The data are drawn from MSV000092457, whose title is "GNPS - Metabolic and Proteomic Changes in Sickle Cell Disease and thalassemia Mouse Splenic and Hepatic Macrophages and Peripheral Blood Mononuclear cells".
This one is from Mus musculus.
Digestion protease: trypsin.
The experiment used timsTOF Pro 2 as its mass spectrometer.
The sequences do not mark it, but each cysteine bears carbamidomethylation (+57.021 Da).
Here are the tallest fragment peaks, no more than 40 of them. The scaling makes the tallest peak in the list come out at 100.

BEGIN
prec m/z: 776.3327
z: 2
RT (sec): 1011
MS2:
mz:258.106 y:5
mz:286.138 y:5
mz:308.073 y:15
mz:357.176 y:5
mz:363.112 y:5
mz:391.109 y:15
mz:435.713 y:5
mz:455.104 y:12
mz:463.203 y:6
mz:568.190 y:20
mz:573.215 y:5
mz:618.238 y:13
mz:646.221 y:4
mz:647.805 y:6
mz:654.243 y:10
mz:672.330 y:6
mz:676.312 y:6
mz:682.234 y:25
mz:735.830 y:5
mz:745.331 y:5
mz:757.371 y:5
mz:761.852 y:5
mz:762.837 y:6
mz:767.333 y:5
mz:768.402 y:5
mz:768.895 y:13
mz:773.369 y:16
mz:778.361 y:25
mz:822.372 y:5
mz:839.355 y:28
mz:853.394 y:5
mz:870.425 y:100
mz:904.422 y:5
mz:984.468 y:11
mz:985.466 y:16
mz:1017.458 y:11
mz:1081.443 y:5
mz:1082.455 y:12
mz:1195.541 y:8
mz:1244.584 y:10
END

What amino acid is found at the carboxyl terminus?
That is arginine (R).

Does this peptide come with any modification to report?
Yes, oxidation on M2 and oxidation on M3.

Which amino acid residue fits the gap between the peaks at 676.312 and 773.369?
For a gap of 97.057, the match is proline (P), with residue mass 97.053.

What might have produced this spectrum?
CM(+15.99)M(+15.99)LNPPNVCQR - confident, 99%

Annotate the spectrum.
{"870.425": "y7", "682.234": "b5", "568.190": "b4", "773.369": "y6", "308.073": "b2", "391.109": "b3-CH4SO", "618.238": "b5-CH4SO", "455.104": "b3", "984.468": "y8", "654.243": "a5", "1244.584": "y10", "463.203": "y3", "676.312": "y5", "435.713": "y7 2+", "767.333": "precursor-H2O 2+", "853.394": "y7-NH3"}

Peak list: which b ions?
b2, b3, b4 and b5.